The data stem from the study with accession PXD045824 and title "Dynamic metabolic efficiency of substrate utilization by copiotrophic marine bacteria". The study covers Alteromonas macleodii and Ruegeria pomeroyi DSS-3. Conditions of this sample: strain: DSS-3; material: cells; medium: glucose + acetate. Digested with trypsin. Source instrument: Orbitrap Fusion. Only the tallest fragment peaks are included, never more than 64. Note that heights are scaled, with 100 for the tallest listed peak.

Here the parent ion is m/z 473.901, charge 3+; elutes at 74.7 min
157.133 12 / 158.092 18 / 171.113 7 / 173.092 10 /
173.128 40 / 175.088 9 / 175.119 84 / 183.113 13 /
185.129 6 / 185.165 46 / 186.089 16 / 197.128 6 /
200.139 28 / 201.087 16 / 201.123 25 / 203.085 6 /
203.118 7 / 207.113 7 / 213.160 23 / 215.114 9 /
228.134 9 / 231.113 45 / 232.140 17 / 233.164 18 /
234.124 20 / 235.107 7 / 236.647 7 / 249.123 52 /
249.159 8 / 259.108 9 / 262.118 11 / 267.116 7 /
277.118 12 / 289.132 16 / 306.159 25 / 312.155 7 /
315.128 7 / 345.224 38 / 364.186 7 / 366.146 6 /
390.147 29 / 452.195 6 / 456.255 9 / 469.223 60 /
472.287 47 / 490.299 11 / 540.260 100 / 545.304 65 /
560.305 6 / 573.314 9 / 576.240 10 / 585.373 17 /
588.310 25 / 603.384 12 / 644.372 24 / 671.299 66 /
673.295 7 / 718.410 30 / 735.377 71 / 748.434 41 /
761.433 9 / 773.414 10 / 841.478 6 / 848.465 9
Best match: NFGQEAEVAEIGR
Probability correct: 0.99
Modified residues: none | Molecular formula: C60H94N18O22 | Monoisotopic mass: 1418.6790 Da | Bonds covered: 8 of 12 | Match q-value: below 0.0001 | Observed mass: 1418.681 Da
Peak labels: y1 = 175.119, y2 = 232.140, y3 = 345.224, y5 = 545.304, y6 = 644.372, y7 = 773.414, b2 = 262.118, b5 = 576.240, y1-17 = 158.092, y2-17 = 215.114, y4-18 = 456.255, a2 = 234.124, internal GQE = 315.128
Further peaks fit a co-eluting peptide: SLYLPVTR, 2+, precursor 474.78. Ions: b2 = 201.123, b3 = 364.186, y4 = 472.287, y5 = 585.373, y6 = 748.434